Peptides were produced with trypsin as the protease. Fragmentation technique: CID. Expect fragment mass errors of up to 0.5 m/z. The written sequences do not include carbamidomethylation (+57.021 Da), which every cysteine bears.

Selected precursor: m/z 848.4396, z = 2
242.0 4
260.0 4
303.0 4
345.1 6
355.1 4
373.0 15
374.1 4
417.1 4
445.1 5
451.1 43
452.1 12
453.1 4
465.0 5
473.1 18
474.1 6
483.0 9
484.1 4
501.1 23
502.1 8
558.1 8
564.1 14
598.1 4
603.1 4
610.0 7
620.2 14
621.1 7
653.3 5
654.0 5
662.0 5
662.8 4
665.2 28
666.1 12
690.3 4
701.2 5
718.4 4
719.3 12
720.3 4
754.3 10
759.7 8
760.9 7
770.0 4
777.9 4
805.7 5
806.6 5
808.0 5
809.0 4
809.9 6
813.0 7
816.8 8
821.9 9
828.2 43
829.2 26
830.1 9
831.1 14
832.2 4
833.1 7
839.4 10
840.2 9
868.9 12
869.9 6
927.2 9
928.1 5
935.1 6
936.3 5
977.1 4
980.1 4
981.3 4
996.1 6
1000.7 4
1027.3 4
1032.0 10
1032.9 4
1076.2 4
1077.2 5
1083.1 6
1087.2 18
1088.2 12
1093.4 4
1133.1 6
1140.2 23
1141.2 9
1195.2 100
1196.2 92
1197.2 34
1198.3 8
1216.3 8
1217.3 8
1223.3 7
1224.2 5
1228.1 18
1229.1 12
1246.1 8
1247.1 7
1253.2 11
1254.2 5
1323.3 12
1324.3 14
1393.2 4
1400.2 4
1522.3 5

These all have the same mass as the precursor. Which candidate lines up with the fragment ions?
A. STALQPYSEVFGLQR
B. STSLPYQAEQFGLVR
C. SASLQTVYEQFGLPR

Result: A, STALQPYSEVFGLQR. Ion matches (b and y): 18 for A, 5 for B and 1 for C.

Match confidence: 99%
Fragment ions: 242.0 b3-H2O; 260.0 b3; 303.0 y2; 345.1 a4; 355.1 b4-H2O; 373.0 b4; 374.1 b4 13C; 473.1 y4; 474.1 y4 13C; 483.0 b5-H2O; 501.1 b5; 502.1 b5 13C; 620.2 y5; 621.1 y5 13C; 701.2 y6-H2O; 719.3 y6; 720.3 y6 13C; 754.3 y13++; 839.4 parent-H2O++; 1195.2 y10; 1196.2 y10 13C; 1223.3 b11; 1224.2 b11 13C